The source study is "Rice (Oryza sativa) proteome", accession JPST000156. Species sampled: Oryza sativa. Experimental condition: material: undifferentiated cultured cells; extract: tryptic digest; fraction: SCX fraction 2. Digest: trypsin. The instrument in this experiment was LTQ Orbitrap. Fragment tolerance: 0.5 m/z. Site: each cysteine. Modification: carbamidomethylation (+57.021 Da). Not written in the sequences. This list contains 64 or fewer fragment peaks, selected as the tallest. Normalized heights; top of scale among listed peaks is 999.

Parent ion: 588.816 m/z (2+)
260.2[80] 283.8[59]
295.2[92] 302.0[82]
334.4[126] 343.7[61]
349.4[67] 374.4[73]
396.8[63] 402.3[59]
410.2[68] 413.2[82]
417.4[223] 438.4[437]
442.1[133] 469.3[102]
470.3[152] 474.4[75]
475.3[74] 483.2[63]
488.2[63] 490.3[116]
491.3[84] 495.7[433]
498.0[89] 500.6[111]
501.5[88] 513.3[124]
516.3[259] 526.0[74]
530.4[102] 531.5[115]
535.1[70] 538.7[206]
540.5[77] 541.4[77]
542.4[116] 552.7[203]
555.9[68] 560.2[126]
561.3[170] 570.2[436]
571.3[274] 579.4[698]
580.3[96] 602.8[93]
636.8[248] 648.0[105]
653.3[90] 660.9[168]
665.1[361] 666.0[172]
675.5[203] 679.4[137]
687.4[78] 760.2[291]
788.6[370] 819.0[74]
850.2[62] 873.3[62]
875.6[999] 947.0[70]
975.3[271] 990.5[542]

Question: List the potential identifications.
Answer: VSDPVYVLER
Match probability: 99%

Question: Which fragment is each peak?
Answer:
- 302.0: b(3)
- 417.4: y(3)
- 438.4: y(7)(2+)
- 495.7: y(8)(2+)
- 516.3: y(4)
- 579.4: p-18(2+)
- 679.4: y(5)
- 875.6: y(7)
- 990.5: y(8)